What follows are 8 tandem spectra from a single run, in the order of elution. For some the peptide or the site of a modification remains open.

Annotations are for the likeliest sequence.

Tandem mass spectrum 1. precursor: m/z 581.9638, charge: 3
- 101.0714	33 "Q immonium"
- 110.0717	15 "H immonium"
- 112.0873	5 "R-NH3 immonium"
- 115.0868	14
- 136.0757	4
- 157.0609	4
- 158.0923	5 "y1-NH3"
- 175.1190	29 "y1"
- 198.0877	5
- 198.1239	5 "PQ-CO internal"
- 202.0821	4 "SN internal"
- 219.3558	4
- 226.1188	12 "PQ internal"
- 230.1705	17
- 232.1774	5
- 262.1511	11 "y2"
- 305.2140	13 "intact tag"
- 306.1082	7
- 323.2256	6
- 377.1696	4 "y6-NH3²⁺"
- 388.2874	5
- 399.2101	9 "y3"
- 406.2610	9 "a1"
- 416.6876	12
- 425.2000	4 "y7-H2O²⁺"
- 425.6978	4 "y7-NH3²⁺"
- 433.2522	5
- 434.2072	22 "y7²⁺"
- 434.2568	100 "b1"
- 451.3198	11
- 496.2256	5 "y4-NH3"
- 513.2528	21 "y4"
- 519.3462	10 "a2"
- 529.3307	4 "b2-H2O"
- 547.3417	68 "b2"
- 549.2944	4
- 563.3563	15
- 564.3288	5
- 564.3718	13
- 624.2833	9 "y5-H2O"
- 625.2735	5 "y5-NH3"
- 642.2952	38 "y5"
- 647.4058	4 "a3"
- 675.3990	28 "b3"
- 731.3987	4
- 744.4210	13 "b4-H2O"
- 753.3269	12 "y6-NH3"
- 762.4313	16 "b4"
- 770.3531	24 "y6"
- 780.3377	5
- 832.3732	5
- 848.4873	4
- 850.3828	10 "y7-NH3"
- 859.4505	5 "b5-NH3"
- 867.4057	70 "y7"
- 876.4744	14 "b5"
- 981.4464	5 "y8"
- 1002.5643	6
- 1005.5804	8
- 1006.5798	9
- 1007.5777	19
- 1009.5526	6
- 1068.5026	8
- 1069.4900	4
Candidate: (+304.21)-EIQSNPQENHSR isolated at M+1
Confidence: 99%
Other contenders: none close
Modified residues: a TMTpro tag on the N-terminus
Neutral mass: 1742.870 Da (M+1 peak)

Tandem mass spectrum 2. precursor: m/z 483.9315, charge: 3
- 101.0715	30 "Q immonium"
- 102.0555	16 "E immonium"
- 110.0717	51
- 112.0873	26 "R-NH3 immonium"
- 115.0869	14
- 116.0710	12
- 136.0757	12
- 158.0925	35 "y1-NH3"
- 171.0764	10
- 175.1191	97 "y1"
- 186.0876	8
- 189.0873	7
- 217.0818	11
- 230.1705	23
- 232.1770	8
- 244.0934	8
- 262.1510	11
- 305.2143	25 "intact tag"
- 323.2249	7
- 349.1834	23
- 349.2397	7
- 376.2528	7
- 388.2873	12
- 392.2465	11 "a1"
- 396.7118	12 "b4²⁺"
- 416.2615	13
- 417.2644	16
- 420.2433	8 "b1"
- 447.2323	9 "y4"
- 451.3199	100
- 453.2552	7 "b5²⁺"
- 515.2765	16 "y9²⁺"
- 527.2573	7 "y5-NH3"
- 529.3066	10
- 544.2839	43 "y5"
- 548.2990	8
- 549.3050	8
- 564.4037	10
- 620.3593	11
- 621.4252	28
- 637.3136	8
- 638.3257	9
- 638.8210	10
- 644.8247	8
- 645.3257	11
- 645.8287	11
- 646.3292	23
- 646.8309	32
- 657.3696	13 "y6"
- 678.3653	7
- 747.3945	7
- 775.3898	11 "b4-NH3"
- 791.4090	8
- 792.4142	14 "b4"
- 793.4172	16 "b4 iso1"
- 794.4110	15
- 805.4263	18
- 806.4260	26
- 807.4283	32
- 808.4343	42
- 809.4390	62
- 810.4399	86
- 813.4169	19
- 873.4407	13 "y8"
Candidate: (+304.21)-DRSELPSQGR isolated at M+1
Confidence: 99%
Other contenders: none close
Modified residues: a TMTpro tag on the N-terminus
Neutral mass: 1448.773 Da (M+1 peak)

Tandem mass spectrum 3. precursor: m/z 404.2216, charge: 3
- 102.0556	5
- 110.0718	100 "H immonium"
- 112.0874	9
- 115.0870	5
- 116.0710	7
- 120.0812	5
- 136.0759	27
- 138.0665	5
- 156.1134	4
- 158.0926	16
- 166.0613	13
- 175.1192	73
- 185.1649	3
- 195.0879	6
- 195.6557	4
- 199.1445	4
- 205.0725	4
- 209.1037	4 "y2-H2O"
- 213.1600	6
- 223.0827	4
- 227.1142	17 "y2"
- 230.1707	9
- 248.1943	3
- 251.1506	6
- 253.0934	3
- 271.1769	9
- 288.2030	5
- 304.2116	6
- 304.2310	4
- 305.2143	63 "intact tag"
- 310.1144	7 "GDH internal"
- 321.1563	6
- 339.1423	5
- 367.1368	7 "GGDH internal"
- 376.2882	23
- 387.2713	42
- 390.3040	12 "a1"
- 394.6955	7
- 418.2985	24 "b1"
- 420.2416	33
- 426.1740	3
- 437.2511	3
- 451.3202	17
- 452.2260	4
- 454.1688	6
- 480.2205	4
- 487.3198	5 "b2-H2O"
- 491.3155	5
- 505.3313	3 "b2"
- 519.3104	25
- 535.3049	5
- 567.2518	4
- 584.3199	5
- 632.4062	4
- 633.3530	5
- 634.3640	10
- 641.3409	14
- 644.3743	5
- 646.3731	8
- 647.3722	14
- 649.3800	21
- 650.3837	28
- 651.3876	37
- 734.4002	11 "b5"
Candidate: (+304.21)-LSGGDHIHA
Confidence: 45%
Other contenders: none close
Neutral mass: 1209.643 Da

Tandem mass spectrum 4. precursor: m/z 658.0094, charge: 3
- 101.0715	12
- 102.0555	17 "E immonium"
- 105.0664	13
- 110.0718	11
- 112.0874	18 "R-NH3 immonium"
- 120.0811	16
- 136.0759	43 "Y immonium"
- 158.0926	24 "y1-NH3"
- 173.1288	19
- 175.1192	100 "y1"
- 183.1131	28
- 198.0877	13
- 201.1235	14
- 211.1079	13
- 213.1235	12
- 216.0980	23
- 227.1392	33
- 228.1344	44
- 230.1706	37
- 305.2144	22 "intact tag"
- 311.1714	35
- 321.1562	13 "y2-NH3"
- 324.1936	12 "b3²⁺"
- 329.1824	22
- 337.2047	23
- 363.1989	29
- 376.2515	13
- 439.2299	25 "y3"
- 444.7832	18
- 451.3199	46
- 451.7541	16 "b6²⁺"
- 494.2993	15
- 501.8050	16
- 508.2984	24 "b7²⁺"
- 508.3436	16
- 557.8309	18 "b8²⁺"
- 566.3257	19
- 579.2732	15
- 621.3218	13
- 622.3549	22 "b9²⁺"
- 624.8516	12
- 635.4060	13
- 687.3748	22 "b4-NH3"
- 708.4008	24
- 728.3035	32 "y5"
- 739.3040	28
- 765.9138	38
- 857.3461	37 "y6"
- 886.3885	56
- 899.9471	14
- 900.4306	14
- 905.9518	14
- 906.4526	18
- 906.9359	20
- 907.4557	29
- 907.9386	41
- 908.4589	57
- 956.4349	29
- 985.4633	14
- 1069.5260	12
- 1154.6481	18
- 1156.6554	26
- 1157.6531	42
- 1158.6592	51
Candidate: (+304.21)-RGEGPTLVEC(+57.02)ETYR isolated at M+1
Confidence: 90%
Other contenders: none close
Modified residues: a TMTpro tag on the N-terminus and carbamidomethylation on C10
Neutral mass: 1971.006 Da (M+1 peak)

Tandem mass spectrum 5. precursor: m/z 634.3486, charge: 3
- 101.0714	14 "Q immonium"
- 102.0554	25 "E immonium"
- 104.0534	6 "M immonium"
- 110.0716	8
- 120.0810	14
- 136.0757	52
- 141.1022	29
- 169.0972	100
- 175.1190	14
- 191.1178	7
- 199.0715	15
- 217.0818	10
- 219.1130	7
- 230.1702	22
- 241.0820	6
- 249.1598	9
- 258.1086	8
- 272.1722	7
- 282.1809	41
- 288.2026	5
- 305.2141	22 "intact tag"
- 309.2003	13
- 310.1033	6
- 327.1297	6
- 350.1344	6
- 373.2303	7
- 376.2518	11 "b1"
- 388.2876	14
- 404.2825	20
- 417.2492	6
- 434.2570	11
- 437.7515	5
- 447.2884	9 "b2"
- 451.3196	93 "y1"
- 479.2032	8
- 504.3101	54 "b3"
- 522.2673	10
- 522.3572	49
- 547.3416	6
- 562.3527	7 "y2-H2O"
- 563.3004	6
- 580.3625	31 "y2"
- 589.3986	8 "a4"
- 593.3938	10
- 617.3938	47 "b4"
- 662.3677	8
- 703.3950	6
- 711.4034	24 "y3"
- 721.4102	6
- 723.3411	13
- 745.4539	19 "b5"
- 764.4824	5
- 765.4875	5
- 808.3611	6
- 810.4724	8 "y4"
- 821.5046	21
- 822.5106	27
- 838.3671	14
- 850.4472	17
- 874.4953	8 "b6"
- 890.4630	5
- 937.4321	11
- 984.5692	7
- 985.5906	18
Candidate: (+304.21)-AAGLQESEVMEK(+304.21) isolated at M+1
Confidence: 99%
Other contenders: none close
Modified residues: a TMTpro tag on the N-terminus and a TMTpro tag on K12
Neutral mass: 1900.024 Da (M+1 peak)

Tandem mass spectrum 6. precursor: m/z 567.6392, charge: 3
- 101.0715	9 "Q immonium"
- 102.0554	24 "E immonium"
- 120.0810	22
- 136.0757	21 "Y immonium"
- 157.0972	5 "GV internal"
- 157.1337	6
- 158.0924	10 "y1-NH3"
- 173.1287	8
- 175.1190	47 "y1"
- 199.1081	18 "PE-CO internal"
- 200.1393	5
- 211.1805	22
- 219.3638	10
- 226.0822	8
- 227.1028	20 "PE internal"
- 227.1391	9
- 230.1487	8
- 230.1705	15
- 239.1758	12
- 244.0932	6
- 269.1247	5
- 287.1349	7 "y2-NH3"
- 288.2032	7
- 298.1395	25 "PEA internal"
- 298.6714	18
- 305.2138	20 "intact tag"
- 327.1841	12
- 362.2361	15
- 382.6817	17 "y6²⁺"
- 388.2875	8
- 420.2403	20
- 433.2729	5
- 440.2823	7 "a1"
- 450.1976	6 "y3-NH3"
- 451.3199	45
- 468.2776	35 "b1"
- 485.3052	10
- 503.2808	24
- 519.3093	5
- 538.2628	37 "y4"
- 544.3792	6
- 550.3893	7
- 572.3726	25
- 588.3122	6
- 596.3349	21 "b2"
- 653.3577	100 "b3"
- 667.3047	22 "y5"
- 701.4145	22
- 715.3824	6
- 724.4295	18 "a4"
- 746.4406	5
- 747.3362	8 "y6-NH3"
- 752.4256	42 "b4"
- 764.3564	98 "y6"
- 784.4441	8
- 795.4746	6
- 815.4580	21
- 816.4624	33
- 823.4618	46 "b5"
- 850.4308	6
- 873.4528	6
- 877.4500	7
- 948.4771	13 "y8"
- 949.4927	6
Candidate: (+304.21)-YQGVAIPEAYER isolated at M+1
Confidence: 99%
Other contenders: none close
Modified residues: a TMTpro tag on the N-terminus
Neutral mass: 1699.896 Da (M+1 peak)

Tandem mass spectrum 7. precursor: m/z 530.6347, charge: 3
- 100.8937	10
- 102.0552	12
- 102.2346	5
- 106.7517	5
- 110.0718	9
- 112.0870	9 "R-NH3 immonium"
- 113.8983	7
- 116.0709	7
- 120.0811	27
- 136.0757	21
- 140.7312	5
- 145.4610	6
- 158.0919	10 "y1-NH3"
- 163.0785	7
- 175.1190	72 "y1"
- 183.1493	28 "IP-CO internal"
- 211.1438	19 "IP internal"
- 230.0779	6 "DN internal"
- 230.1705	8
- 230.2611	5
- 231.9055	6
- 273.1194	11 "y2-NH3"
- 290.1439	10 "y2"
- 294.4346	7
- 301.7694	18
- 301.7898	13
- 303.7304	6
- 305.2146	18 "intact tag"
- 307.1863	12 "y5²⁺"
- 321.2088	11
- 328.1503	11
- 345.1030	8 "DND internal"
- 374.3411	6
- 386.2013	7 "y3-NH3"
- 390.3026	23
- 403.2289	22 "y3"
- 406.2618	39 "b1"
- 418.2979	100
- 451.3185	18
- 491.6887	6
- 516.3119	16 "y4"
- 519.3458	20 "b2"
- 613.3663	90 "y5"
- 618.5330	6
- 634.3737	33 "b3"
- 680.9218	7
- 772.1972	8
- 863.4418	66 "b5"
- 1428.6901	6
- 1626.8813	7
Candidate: (+304.21)-TIDNDIPIIDR isolated at M+1
Confidence: 99%
Other contenders: none close
Modified residues: a TMTpro tag on the N-terminus
Neutral mass: 1588.882 Da (M+1 peak)

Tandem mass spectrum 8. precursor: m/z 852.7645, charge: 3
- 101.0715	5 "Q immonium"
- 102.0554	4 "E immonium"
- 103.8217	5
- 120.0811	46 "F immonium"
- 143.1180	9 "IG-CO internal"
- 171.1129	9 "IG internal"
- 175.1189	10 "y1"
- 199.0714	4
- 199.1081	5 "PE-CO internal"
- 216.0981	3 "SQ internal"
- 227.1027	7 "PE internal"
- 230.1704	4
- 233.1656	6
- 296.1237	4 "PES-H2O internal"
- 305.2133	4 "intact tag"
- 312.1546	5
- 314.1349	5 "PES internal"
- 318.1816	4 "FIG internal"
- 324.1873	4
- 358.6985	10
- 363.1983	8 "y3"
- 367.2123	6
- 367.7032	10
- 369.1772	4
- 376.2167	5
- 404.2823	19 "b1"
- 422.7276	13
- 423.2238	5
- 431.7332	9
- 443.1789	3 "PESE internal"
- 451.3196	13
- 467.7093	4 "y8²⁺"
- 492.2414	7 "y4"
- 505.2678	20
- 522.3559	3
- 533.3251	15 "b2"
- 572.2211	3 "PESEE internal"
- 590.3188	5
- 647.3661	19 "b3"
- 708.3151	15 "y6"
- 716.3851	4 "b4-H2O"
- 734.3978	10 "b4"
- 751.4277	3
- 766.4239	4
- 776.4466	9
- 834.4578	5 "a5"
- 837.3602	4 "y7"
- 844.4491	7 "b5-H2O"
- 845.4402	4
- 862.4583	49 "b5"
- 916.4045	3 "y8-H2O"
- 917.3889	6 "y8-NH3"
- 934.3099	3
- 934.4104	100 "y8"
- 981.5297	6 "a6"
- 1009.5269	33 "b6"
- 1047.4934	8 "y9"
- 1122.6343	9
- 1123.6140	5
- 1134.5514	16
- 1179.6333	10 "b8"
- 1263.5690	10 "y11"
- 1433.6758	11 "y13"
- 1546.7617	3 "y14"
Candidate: (+304.21)-VENSQFIGLESIPESEESTR isolated at M+1
Confidence: 99%
Other contenders: none close
Modified residues: a TMTpro tag on the N-terminus
Neutral mass: 2555.272 Da (M+1 peak)

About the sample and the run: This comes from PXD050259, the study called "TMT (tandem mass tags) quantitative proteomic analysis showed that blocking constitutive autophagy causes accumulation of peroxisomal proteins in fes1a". The biological source of the sample is Arabidopsis thaliana. Sample conditions: material: seedlings; medium: MS solid medium. Enzyme: trypsin. Instrument = Q Exactive HF; fragmentation = HCD.